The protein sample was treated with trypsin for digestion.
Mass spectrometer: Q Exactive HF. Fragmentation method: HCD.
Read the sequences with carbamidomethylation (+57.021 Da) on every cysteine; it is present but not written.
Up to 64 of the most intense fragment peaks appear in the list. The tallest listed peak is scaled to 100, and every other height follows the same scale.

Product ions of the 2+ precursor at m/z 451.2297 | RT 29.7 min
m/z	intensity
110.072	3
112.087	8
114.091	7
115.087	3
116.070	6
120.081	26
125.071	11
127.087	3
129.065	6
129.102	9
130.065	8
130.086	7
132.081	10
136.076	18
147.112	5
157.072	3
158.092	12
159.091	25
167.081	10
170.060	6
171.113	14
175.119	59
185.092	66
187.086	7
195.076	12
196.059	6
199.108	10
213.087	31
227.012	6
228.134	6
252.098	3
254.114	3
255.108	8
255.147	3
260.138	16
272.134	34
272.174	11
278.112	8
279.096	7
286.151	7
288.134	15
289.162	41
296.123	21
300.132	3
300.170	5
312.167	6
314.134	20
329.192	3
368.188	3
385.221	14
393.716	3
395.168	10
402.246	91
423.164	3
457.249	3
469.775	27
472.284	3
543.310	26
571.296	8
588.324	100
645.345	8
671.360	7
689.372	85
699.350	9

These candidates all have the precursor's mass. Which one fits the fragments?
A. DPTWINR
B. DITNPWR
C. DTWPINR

A fits best.

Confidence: 99%
Assignments: R-NH3 immonium at 112.087 | y_1-NH3 at 158.092 | W immonium at 159.091 | int. PT-CO at 171.113 | y_1 at 175.119 | a_2 at 185.092 | b_2-H2O at 195.076 | int. PT at 199.108 | b_2 at 213.087 | int. IN at 228.134 | int. TW-CO at 260.138 | y_2-NH3 at 272.134 | int. WI-CO at 272.174 | y_4-NH3²⁺ at 286.151 | int. TW at 288.134 | y_2 at 289.162 | b_3-H2O at 296.123 | int. WI at 300.170 | b_3 at 314.134 | y_3-NH3 at 385.221 | y_6²⁺ at 393.716 | y_3 at 402.246 | y_4-NH3 at 571.296 | y_4 at 588.324 | y_5-H2O at 671.360 | y_5 at 689.372